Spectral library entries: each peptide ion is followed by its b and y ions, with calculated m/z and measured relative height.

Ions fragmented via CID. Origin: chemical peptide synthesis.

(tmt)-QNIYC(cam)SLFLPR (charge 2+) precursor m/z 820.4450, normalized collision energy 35
272.172 18 y2
358.229 41 b1
385.256 12 y3
472.272 58 b2
528.271 2 y8 2+
532.324 17 y4
584.813 5 y9 2+
585.356 65 b3
641.834 1 y10 2+
645.408 13 y5
732.440 26 y6
748.419 36 b4
892.471 38 y7
908.450 21 b5
995.482 30 b6
1055.534 100 y8
1108.566 45 b7
1168.618 31 y9
1255.634 59 b8
1282.661 88 y10
1368.718 70 b9
1465.771 9 b10

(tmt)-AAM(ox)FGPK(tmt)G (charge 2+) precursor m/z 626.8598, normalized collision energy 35
294.189 1 y4 2+
301.207 62 b1
367.724 4 y5 2+
372.244 53 b2
433.297 8 y2
441.241 5 y6 2+
476.760 7 y7 2+
519.280 34 b3
530.350 87 y3
587.371 100 y4
589.344 67 b7 2+
666.348 31 b4
723.370 28 b5
734.440 74 y5
820.422 2 b6
881.475 27 y6
952.512 37 y7

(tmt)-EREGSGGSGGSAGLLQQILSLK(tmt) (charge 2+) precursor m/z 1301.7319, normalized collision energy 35
376.276 26 y1
489.360 23 y2
515.314 9 b2
576.392 57 y3
595.784 2 b11 2+
631.302 4 b12 2+
644.357 17 b3
659.813 4 b13 2+
689.476 49 y4
701.378 4 b4
706.956 4 y11 2+
716.355 9 b14 2+
772.897 11 b15 2+
788.410 6 b5
802.560 28 y5
807.493 2 y14 2+
836.926 15 b16 2+
845.431 17 b6
851.009 4 y15 2+
879.520 13 y16 2+
900.956 64 b17 2+
902.453 9 b7
908.031 4 y17 2+
930.619 28 y6
951.547 4 y18 2+
957.498 36 b18 2+
980.057 6 y19 2+
989.485 9 b8
1014.040 28 b19 2+
1044.578 4 y20 2+
1046.506 11 b9
1057.556 32 b20 2+
1058.677 32 y7
1103.528 15 b10
1114.098 28 b21 2+
1122.629 100 y21 2+
1171.761 34 y8
1190.560 19 b11
1261.597 43 b12
1284.845 30 y9
1318.619 51 b13
1341.867 21 y10
1412.904 17 y11
1431.703 21 b14
1499.936 9 y12
1544.787 34 b15
1556.957 11 y13
1613.979 11 y14
1672.845 34 b16
1701.011 9 y15
1758.032 9 y16
1800.904 21 b17
1815.054 11 y17
1902.086 4 y18
1913.988 26 b18
1959.107 19 y19

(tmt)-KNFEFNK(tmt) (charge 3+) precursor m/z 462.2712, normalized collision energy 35
188.642 2 y1 2+
236.658 3 b2 2+
245.663 6 y2 2+
310.192 14 b3 2+
319.197 12 y3 2+
358.265 8 b1
374.713 29 b4 2+
376.276 88 y1
383.718 6 y4 2+
448.247 67 b5 2+
457.253 48 y5 2+
472.308 13 b2
490.319 94 y2
505.269 22 b6 2+
514.274 19 y6 2+
619.377 23 b3
637.387 100 y3
748.419 16 b4
766.430 8 y4
895.488 1 b5

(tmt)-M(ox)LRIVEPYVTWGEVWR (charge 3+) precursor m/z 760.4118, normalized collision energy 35
460.267 33 y3
494.297 67 b6 2+
624.355 33 b8 2+
646.331 67 y5
673.889 33 b9 2+
711.346 100 y11 2+
724.413 67 b10 2+
832.410 67 y6
910.484 67 b13 2+
933.458 100 y7
1032.526 33 y8
1292.642 67 y10

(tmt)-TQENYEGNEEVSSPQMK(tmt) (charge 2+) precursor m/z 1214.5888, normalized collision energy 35
376.276 18 y1
459.276 8 b2
507.316 15 y2
588.319 21 b3
635.375 1 y3
689.348 2 y10 2+
702.362 19 b4
732.428 100 y4
782.380 4 y12 2+
819.460 31 y5
863.911 2 y13 2+
865.425 17 b5
906.492 60 y6
985.454 5 y15 2+
994.468 53 b6
1005.560 32 y7
1049.483 2 y16 2+
1051.489 9 b7
1134.603 32 y8
1165.532 41 b8
1263.645 9 y9
1294.575 31 b9
1377.688 7 y10
1423.617 34 b10
1434.710 60 y11
1522.686 54 b11
1563.752 16 y12
1609.718 16 b12
1696.750 35 b13
1726.816 12 y13
1840.859 17 y14
1921.861 5 b15
1969.901 4 y15

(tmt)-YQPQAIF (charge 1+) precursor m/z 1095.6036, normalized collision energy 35
393.234 10 b1
521.292 51 b2
575.319 4 y5
618.345 2 b3
703.377 3 y6
746.403 19 b4
817.441 58 b5
930.525 100 b6

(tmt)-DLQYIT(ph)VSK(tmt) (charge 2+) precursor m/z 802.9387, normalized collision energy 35
345.197 34 b1
372.199 5 y4 2+
376.276 93 y1
428.741 9 y5 2+
458.281 20 b2
463.308 82 y2
562.376 100 y3
574.302 32 y7 2+
586.340 45 b3
630.844 11 y8 2+
743.390 29 y4
749.403 57 b4
856.474 12 y5
862.487 52 b5
1019.538 16 y6
1043.501 4 b6
1142.570 7 b7
1229.602 12 b8
1260.680 14 y8

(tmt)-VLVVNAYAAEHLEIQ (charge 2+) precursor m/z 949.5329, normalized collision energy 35
329.239 1 b1
442.323 2 b2
541.391 3 b3
639.346 4 y5
640.460 3 b4
698.893 27 b11 2+
754.502 4 b5
755.435 27 b12 2+
768.389 5 y6
819.956 100 b13 2+
825.540 10 b6
839.426 2 y7
876.498 51 b14 2+
910.463 3 y8
988.603 4 b7
1059.640 5 b8
1073.526 1 y9
1130.677 6 b9
1144.563 2 y10
1258.606 2 y11
1259.720 12 b10
1357.675 1 y12
1396.779 2 b11
1569.827 1 y14

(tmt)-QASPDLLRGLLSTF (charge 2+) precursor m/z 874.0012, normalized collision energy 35
267.134 1 y2
358.229 24 b1
429.266 19 b2
467.250 1 y4
510.316 2 y9 2+
516.298 25 b3
555.827 19 b8 2+
567.830 1 y10 2+
580.334 1 y5
584.338 4 b9 2+
613.351 1 b4
616.356 1 y11 2+
637.356 2 y6
640.880 18 b10 2+
659.872 9 y12 2+
695.390 3 y13 2+
697.422 26 b11 2+
728.378 88 b5
740.938 79 b12 2+
791.462 100 b13 2+
793.457 8 y7
841.462 45 b6
906.541 5 y8
954.546 14 b7
1019.625 97 y9
1110.647 4 b8
1134.652 3 y10
1231.704 36 y11
1280.752 3 b10
1318.737 22 y12
1389.774 31 y13
1393.836 3 b11
1480.869 1 b12